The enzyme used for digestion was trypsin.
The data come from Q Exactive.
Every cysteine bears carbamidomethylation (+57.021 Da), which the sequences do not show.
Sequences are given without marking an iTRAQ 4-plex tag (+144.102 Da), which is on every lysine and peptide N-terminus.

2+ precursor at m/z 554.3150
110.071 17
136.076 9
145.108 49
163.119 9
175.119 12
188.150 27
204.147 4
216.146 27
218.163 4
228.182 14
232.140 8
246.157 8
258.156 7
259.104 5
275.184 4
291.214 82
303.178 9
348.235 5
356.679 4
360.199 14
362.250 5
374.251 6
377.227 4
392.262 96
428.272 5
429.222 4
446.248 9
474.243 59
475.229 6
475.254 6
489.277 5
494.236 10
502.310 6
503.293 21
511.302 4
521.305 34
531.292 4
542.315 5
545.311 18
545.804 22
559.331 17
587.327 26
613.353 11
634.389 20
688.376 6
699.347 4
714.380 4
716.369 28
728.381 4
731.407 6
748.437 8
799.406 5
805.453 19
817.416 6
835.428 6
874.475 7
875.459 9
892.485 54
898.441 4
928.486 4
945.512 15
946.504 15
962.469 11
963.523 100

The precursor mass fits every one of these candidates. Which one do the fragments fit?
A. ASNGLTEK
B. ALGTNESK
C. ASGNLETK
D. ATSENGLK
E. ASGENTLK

Answer: C
Ion types: b and y; matched: 11 for A, 4 for B, 14 for C, 4 for D and 8 for E.

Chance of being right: 0.98
Peak annotations:
145.108  intact tag
188.150  a1
216.146  b1
259.104  SGN internal
275.184  a2
291.214  y1
303.178  b2
360.199  b3
374.251  y2-H2O
392.262  y2
446.248  a4
474.243  b4
503.293  y3-H2O
521.305  y3
545.311  p-H2O++
545.804  p-NH3++
559.331  a5
587.327  b5
634.389  y4
688.376  a6
699.347  b6-NH3
716.369  b6
731.407  y5-NH3
748.437  y5
799.406  b7-H2O
805.453  y6
817.416  b7
874.475  y7-H2O
875.459  y7-NH3
892.485  y7